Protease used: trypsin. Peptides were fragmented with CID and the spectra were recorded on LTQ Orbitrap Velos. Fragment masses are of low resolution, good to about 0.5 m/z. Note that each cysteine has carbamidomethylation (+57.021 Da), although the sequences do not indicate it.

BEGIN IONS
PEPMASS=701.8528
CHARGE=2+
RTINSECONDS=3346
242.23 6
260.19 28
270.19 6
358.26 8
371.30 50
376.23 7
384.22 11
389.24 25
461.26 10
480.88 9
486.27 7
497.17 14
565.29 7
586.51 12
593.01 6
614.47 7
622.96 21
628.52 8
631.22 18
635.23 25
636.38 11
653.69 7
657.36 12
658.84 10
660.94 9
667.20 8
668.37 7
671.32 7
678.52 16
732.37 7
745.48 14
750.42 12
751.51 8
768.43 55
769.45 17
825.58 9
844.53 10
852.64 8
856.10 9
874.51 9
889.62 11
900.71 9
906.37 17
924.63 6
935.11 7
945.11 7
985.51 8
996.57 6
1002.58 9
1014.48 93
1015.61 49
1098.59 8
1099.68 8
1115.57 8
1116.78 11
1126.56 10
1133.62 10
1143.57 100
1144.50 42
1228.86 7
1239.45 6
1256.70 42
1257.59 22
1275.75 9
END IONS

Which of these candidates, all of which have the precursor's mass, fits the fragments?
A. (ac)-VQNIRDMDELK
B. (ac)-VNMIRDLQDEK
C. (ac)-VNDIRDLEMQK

Answer: A, (ac)-VQNIRDMDELK. Totals of matched b and y ions: 16 for A, 3 for B and 4 for C.

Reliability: confident
Explained peaks: [(260.19, "y2"), (270.19, "b2"), (384.22, "b3"), (389.24, "y3"), (486.27, "y4-H2O"), (497.17, "b4"), (635.23, "y5"), (732.37, "y6-H2O"), (750.42, "y6 or b6-H2O"), (768.43, "b6"), (769.45, "b6 13C"), (906.37, "y7"), (996.57, "b8-H2O"), (1002.58, "y8-NH3"), (1014.48, "b8"), (1015.61, "b8 13C"), (1126.56, "b9-NH3"), (1133.62, "y9"), (1143.57, "b9"), (1144.50, "b9 13C"), (1239.45, "b10-NH3"), (1256.70, "b10"), (1257.59, "b10 13C")]